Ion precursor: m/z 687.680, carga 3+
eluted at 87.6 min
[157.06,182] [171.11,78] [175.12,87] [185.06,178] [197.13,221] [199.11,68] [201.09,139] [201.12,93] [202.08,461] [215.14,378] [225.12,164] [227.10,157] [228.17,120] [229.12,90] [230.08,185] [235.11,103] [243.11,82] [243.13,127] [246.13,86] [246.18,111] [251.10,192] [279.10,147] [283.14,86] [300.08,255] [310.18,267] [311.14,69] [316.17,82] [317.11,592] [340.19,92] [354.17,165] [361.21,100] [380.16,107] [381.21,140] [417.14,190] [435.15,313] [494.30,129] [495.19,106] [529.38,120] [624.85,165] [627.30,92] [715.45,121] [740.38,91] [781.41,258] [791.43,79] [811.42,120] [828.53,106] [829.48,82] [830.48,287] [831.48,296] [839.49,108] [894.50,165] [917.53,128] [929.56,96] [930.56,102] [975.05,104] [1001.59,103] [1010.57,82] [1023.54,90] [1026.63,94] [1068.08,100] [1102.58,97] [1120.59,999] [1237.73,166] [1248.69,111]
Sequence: SNDYFSVKPEIGTELAYK, almost certain
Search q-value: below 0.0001; Taxon: Fusobacterium nucleatum; Stretches of unproven order: S1-N2, F5-V7, G12-E14, Y17-K18
Fragment matches:
185.06	b2-NH3
202.08	b2
300.08	b3-NH3
310.18	y2
317.11	b3
340.19	int. PEI
381.21	y3
494.30	y4
624.85	y11^2
627.30	int. PEIGTE
781.41	y7
791.43	y14^2
894.50	y8
1023.54	y9
1102.58	y10-H2O
1120.59	y10
1248.69	y11

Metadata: Species sampled: Fusobacterium nucleatum subsp. nucleatum ATCC 23726. Recorded for this sample: strain: ATCC 23726; material: cells; genome: NZ_CP028109.1. enzyme=trypsin. Instrument: Orbitrap Fusion (fragmentation by HCD).